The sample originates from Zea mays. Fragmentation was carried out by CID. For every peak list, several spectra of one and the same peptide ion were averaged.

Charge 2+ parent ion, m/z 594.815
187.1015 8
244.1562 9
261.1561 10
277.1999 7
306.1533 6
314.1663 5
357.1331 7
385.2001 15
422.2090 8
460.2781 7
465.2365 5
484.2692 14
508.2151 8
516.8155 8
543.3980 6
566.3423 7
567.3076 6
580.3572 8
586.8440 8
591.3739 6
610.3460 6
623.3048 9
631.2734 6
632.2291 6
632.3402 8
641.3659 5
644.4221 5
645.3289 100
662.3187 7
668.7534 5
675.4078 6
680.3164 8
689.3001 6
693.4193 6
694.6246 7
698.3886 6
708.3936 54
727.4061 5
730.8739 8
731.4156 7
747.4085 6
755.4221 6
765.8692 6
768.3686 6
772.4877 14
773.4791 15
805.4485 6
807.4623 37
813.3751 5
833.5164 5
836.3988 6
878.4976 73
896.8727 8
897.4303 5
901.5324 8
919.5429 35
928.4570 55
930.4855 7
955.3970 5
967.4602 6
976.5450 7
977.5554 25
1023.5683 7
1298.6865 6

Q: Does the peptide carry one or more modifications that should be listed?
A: The answer is no.

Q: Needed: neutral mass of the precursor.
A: M = (m/z − 1.00728) × 2 = 1187.615 Da.

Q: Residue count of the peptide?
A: Peptide length = 9 residues.

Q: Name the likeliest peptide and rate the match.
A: FIPWPIEMR
How sure: 99%

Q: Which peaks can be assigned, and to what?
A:
b2 261.1561
y2 306.1533
y5-H2O++ 314.1663
internal PWPIE 623.3048
y5 645.3289
y7 928.4570

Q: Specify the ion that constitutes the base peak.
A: mz=645.3289; ion=y5; description=the last 5 residues (PIEMR), charge 1+

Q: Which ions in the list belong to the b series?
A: b2.

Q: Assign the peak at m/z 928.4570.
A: m/z 928.4570 represents y7, namely the last 7 residues (PWPIEMR), charge 1+.

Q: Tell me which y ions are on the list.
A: y2, y5 and y7.